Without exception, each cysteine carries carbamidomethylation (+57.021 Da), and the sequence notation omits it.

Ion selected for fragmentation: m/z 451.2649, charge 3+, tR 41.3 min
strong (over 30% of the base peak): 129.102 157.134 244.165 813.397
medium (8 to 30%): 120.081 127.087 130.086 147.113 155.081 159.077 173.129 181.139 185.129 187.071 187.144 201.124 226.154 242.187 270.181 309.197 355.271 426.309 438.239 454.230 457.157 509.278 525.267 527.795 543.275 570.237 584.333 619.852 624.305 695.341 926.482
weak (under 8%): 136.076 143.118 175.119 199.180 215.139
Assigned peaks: y1 147.113; y2 244.165; y7 813.397; y8 926.482; y9++ 527.795; y10++ 584.333; y11++ 619.852; b2 185.129; b4 426.309; y1-H2O 129.102; y1-NH3 130.086; y2-H2O 226.154; a2 157.134; int(IKL) 355.271; int(PDDQ(deam)) 457.157; int(PDDQ(deam)I) 570.237
Candidates:
* LAIKLPDDQ(deam)IPK | almost certain
Calculated monoisotopic mass: 1350.7759 Da | Precursor mass error: -2.2 ppm | Explained intensity: 57% | Backbone bonds with an ion: 7 of 11 | Organism: Homo sapiens | Order not fixed by the main ion series: P6-I10

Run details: In terms of species, the sample is from Homo sapiens. Experimental condition: material: cell lysate; treatment: SPROX oxidation in chemical denaturant. The protease here was trypsin. Precursors were fragmented using HCD.